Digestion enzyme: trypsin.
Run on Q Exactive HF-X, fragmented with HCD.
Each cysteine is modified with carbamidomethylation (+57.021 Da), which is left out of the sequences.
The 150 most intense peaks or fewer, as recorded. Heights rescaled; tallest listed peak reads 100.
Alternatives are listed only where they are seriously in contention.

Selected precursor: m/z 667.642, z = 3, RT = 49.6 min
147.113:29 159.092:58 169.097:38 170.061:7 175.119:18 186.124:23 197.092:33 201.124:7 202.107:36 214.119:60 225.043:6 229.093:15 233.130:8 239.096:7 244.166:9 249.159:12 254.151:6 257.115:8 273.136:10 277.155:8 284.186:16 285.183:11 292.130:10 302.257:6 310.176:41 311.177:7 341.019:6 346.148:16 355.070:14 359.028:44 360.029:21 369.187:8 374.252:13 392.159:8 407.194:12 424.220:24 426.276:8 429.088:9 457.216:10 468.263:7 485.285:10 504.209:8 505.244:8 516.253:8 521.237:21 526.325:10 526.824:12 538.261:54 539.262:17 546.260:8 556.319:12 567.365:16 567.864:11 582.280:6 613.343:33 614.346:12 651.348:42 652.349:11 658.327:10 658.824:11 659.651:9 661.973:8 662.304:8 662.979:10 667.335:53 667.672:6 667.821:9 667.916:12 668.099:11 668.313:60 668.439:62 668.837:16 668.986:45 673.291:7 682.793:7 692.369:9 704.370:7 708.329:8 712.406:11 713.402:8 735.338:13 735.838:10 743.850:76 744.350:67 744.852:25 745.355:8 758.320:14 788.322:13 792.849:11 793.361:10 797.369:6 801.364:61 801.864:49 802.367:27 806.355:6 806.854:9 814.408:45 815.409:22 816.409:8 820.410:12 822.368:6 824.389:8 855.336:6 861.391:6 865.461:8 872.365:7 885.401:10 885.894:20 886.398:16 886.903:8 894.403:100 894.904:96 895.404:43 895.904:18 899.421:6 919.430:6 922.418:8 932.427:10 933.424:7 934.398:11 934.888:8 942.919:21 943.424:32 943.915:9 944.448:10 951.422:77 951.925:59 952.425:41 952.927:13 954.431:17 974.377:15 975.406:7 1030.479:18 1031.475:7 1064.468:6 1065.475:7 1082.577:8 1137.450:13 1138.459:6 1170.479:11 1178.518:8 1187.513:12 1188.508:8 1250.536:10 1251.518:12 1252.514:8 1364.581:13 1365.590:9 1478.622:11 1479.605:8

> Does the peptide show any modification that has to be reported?
Nope.

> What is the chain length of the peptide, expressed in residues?
16 residues long.

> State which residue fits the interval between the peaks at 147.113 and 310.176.
The gap is 163.063, which matches tyrosine (Y), residue mass 163.063.

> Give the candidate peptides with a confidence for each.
{"VNWDARNDSEYINNYK": "very strong"}

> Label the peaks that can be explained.
- 894.40: y14²⁺
- 894.90: y14²⁺ M+1
- 951.42: y15²⁺
- 743.85: y12²⁺
- 744.35: y12²⁺ M+1
- 801.36: y13²⁺
- 214.12: b2
- 951.93: y15²⁺ M+1
- 159.09: imm(W)
- 538.26: y4
- 801.86: y13²⁺ M+1
- 814.41: y6
- 895.40: y14²⁺ M+2
- 651.35: y5
- 310.18: y2
- 952.43: y15²⁺ M+2
- 197.09: b2-NH3
- 943.42: y15-NH3²⁺ M+1
- 147.11: y1
- 802.37: y13²⁺ M+2
- 744.85: y12²⁺ M+2
- 424.22: y3
- 186.12: a2
- 815.41: y6 M+1
- 521.24: y4-NH3
- 942.92: y15-NH3²⁺
- 885.89: y14-NH3²⁺
- 895.90: y14²⁺ M+3
- 1030.48: y8
- 539.26: y4 M+1
- 886.40: y14-NH3²⁺ M+1
- 229.09: int(NN)
- 735.34: y12-NH3²⁺
- 952.93: y15²⁺ M+3
- 249.16: int(YI-CO)
- 1187.51: b10
- 407.19: y3-NH3
- 792.85: y13-NH3²⁺
- 1170.48: b10-NH3
- 652.35: y5 M+1
- 457.22: int(DARN)
- 735.84: y12-NH3²⁺ M+1
- 885.40: y14-H2O²⁺
- 745.36: y12²⁺ M+3
- 392.16: int(NNY)
- 886.90: y14-NH3²⁺ M+2
- 1188.51: b10 M+1
- 816.41: y6 M+2
- 277.16: int(YI)
- 708.33: y11²⁺
- 1031.48: y8 M+1
- 311.18: y2 M+1

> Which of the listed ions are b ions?
b2 and b10.

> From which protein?
Microtubule-associated protein EB1 (Esi_0107_0056, D7FHD5), residues 60 to 75.

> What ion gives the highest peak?
The ion at m/z 894.403 is y14²⁺, corresponding to the last 14 residues (WDARNDSEYINNYK), charge 2+.

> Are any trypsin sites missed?
n = 1; after R6.